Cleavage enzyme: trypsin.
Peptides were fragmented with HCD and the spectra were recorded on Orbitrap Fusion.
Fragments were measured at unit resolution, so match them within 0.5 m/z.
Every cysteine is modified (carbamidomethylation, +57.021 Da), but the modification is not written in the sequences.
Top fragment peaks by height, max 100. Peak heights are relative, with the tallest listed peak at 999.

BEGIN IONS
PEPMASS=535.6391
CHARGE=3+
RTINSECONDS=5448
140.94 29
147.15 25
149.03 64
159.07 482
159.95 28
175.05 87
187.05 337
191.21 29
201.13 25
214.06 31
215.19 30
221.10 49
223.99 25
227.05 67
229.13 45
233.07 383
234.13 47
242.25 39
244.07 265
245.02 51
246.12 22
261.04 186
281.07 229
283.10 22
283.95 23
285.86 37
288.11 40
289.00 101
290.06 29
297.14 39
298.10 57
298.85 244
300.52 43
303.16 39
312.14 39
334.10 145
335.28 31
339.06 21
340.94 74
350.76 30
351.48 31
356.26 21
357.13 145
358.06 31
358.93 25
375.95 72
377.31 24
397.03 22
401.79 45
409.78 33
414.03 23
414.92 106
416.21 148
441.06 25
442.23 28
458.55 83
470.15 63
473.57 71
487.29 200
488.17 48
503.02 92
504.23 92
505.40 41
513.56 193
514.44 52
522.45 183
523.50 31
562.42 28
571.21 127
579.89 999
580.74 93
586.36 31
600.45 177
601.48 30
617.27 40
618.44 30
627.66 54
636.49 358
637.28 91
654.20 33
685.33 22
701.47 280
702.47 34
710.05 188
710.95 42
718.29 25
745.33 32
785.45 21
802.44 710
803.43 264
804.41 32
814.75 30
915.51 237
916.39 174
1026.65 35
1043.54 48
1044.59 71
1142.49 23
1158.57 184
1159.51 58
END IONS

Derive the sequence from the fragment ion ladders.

Precursor neutral mass is 1603.895 Da (m/z 535.6391, charge state 3+).

y ions in order from the C-terminus, measured from water plus a proton (19.018):
y1 175.05: +156.03 = R
y2 303.16: +128.11 = K/Q
y3 416.21: +113.05 = L/I
y4 487.29: +71.08 = A
y5 600.45: +113.16 = L/I
y6 701.47: +101.02 = T
y7 802.44: +100.97 = T
y8 915.51: +113.07 = L/I
y9 1043.54: +128.03 = K/Q
y10 1158.57: +115.03 = D
Remainder from the last y ion to MH+: 446.33 = unidentified residues

b series | from N-terminus | start H+ (1.007):
b ion 187.05: +186.04 = a gap consistent with W, or A + D, or E + G, or S + V
b ion 334.10: +147.05 = F

From b 334.10, y 1158.57 and the neutral mass: 113.24 = L/I

Partial sequence: [186.04]FLD(K/Q)LTTLAL(K/Q)R. Read L as L or I.

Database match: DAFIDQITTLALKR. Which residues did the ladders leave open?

- DA: calculated 186.064, observed 186.04
Whole peptide: calculated 1603.893 Da, measured 1603.895.

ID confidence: 0.99
Peak assignments: 579.89 y10++; 802.44 y7+; 159.07 a2+; 636.49 y11++; 187.05 b2+; 701.47 y6+; 244.07 y4++; 915.51 y8+; 487.29 y4+; 710.05 y12++; 1158.57 y10+; 522.45 y9++; 600.45 y5+; 916.39 y8+ isotope; 416.21 y3+; 334.10 b3+; 503.02 b9++; 175.05 y1+; 458.55 y8++; 1159.51 y10+ isotope; 1043.54 y9+; 488.17 y4+ isotope; 401.79 y7++; 303.16 y2+; 702.47 y6+ isotope; 601.48 y5+ isotope